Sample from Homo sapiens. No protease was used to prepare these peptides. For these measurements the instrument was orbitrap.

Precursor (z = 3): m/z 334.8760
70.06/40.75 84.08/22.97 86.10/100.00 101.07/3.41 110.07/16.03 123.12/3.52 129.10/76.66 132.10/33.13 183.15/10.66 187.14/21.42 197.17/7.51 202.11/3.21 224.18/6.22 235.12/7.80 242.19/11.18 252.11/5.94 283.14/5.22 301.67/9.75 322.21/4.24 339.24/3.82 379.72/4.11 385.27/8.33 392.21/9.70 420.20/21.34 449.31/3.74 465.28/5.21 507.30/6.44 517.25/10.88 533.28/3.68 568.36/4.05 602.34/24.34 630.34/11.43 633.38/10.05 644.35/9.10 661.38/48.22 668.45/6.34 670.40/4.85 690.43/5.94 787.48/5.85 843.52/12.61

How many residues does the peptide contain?
9 amino acid residues.

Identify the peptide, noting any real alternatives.
KLPANHPLL (0.99)

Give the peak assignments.
imm. K-NH3 84.08, imm. L/I 86.10, imm. H 110.07, y1 132.10, b2-H2O 224.18, internal HP 235.12, b2 242.19, internal NH 252.11, internal PAN 283.14, b3-NH3 322.21, b3 339.24, b7++ 379.72, internal PANH 420.20, b5-NH3 507.30, internal PANHP 517.25, internal PANHPL 630.34, a6 633.38, b6-NH3 644.35, b6 661.38

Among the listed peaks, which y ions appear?
y1.

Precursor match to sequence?
Calculation gives m/z 334.8747, hence an error of +4.0 ppm.

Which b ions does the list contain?
b2, b3, b6 and b7.